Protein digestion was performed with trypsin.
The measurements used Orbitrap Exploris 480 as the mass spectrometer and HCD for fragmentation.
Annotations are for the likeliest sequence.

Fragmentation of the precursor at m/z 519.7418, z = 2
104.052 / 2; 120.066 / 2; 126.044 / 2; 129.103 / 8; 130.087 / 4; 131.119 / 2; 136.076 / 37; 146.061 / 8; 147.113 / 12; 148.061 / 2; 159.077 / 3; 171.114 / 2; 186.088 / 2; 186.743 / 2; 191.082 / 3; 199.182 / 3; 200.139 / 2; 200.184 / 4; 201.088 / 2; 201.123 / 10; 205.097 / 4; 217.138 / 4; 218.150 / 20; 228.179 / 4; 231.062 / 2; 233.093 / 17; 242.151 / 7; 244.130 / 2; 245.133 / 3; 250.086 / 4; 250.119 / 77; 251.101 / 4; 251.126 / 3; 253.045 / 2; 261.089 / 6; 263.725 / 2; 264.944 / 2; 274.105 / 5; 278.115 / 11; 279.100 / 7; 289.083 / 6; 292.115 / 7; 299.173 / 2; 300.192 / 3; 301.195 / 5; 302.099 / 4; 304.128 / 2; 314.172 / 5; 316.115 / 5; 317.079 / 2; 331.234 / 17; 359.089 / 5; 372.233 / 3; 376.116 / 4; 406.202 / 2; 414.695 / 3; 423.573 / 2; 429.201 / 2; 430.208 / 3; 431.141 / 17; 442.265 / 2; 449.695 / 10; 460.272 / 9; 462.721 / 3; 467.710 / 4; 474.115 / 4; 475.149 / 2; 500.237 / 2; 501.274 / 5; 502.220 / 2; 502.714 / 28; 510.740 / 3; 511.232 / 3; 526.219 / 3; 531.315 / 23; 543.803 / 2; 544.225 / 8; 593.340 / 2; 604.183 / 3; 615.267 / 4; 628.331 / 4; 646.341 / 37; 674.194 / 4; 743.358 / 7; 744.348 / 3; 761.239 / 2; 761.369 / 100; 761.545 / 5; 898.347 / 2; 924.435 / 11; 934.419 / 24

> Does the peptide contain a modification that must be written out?
None to report.

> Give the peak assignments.
761.369 -> y7, 250.119 -> a2, 646.341 -> y6, 136.076 -> Y immonium, 531.315 -> y5, 218.150 -> y2, 331.234 -> y3, 431.141 -> DDAE internal, 147.113 -> y1, 924.435 -> y8, 278.115 -> b2, 201.123 -> y2-NH3, 460.272 -> y4, 129.103 -> y1-H2O, 279.100 -> YD internal, 743.358 -> y7-H2O, 261.089 -> b2-NH3, 314.172 -> AEL internal, 316.115 -> DAE internal, 302.099 -> DDA internal, 130.087 -> y1-NH3, 628.331 -> y6-H2O, 251.101 -> YD-CO internal, 376.116 -> b3-NH3, 511.232 -> parent-NH3++, 462.721 -> y8++, 744.348 -> y7-NH3, 510.740 -> parent-H2O++, 429.201 -> DAEL internal, 200.139 -> y2-H2O, 231.062 -> DD internal, 201.088 -> AE internal, 442.265 -> y4-H2O

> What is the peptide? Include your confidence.
NYDDAELAK
Reliability: firm

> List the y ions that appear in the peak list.
y1, y2, y3, y4, y5, y6, y7 and y8.

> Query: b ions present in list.
b2.

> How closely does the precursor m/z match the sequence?
The mass error is +2.4 ppm, as the calculated m/z is 519.7406.